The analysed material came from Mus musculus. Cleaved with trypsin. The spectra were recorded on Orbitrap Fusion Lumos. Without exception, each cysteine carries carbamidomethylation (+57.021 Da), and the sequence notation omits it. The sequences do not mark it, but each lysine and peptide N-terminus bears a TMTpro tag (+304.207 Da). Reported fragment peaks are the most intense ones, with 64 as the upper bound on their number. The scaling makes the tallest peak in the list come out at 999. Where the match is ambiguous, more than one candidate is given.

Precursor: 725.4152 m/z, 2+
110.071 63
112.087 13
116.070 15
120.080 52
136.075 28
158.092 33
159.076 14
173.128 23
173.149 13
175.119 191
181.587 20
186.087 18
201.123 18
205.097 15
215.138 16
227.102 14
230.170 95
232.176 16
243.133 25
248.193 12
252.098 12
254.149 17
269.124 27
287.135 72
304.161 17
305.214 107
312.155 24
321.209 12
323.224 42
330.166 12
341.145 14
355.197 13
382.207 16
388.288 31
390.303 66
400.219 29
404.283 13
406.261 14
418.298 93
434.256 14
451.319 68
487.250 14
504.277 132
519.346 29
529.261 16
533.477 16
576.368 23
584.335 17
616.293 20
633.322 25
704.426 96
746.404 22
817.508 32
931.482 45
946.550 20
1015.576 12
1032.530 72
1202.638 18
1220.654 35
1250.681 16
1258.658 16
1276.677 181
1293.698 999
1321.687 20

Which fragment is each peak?
175.119 y(1) +R, 304.161 y(2) +E, 504.277 y(4) +SL, 633.322 y(5) +E, 746.404 y(6) +L, 931.482 y(8) +GQ, 1032.530 y(9) +T, 418.298 b(1) +I, 519.346 b(2) +T, 576.368 b(3) +G, 704.426 b(4) +Q, 817.508 b(5) +L, 946.550 b(6) +E, 158.092 y(1)-NH3, 287.135 y(2)-NH3, 400.219 y(3)-NH3, 487.250 y(4)-NH3, 616.293 y(5)-NH3, 1015.576 b(7)-H2O, 390.303 a(1), 312.155 int(LES-H2O), 330.166 int(LES), 112.087 immonium R-NH3, 305.214 intact tag

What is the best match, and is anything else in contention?
ITGQLESLER
Conf.: 0.99

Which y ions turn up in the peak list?
y1, y2, y4, y5, y6, y8 and y9.

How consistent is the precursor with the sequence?
The error is -0.1 ppm, given a calculated m/z of 725.4153.

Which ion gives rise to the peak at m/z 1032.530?
At m/z 1032.530: y(9), corresponding to the last 9 residues (TGQLESLER), charge 1+.